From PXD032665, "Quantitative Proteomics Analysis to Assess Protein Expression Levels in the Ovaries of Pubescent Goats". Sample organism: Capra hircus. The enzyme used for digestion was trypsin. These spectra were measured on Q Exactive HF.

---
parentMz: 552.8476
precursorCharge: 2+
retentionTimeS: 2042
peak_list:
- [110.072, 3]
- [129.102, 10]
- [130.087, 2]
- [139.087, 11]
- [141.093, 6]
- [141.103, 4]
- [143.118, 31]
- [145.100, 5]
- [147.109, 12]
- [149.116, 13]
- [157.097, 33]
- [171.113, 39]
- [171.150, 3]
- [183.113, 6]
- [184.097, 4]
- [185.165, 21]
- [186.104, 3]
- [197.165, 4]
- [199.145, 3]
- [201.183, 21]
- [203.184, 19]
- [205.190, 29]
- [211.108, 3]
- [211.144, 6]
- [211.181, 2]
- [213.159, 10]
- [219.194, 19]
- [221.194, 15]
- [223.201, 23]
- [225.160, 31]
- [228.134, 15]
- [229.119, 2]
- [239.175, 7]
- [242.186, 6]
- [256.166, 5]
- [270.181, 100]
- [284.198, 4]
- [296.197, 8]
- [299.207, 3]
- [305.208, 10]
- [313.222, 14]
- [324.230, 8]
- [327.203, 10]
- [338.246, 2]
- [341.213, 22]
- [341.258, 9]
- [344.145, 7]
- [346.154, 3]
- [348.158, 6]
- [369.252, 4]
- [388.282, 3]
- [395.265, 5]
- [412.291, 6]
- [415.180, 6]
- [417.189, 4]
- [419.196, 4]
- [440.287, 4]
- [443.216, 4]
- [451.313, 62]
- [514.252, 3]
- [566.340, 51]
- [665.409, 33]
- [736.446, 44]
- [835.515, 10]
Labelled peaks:
* 451.313 = y(1) +K[iTRAQ8plex]
* 566.340 = y(2) +D
* 665.409 = y(3) +V
* 736.446 = y(4) +A
* 835.515 = y(5) +V
* 157.097 = b(2) +VG
* 270.181 = b(3) +L
* 369.252 = b(4) +V
* 440.287 = b(5) +A
* 139.087 = b(2)-H2O
* 129.102 = a(2)
* 242.186 = a(3)
* 412.291 = a(5)
* 143.118 = int GL-CO
* 171.113 = int GL
* 185.165 = int LV-CO
* 213.159 = int LV
* 284.198 = int LVA
Candidate: VGLVAVDK[iTRAQ8plex] - 70%; else VGIVAVDK[iTRAQ8plex] - 30%
These differ only by I and L, which have the same mass.
Precursor neutral mass: 1103.681 Da